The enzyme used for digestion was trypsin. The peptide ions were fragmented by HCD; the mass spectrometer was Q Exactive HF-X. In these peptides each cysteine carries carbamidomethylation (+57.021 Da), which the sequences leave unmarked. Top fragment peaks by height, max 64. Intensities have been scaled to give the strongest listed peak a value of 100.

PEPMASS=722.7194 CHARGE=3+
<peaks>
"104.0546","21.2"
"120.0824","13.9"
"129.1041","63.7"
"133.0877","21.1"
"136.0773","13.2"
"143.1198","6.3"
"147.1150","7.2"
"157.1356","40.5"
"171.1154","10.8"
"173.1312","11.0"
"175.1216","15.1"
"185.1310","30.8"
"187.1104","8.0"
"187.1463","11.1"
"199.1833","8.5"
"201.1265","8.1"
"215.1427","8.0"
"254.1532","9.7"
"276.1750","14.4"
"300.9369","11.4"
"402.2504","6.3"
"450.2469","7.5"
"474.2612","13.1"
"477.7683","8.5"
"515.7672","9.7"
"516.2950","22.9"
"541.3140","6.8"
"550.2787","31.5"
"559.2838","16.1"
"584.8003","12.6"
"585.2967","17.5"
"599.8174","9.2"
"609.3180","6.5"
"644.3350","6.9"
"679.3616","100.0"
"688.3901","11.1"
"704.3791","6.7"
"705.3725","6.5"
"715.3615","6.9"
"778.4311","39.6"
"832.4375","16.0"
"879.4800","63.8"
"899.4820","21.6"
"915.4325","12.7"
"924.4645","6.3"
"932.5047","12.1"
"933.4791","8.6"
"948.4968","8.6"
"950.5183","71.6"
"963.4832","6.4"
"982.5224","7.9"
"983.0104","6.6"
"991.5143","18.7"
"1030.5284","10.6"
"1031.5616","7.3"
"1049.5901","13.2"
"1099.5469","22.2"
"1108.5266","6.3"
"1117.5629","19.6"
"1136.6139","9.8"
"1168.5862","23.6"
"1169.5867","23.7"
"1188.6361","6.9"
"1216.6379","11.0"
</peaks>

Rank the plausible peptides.
ALAERFPNMSVATVYNNLR, high, 99%

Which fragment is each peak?
175.12 is y1 +R, 402.25 is y3 +NL, 516.30 is y4 +N, 679.36 is y5 +Y, 778.43 is y6 +V, 879.48 is y7 +T, 950.52 is y8 +A, 1049.59 is y9 +V, 1136.61 is y10 +S, 991.51 is y17^2, 185.13 is b2 +AL, 541.31 is b5 +AER, 688.39 is b6 +F, 899.48 is b8 +PN, 450.25 is b8^2, 1030.53 is b9 +M, 515.77 is b9^2, 1117.56 is b10 +S, 559.28 is b10^2, 1216.64 is b11 +V, 644.34 is b12^2 +A, 932.50 is y8-H2O, 983.01 is y17-NH3^2, 1099.55 is b10-H2O, 550.28 is b10-H2O^2, 599.82 is b11-H2O^2, 157.14 is a2, 1188.64 is a11, 143.12 is internal VA-CO, 171.12 is internal VA, 173.13 is internal TV-CO, 187.11 is internal SV, 201.13 is internal TV, 104.05 is M immonium, 120.08 is F immonium, 136.08 is Y immonium

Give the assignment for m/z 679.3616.
Ion y5 is the peak at m/z 679.3616: the last 5 residues (YNNLR), charge 1+.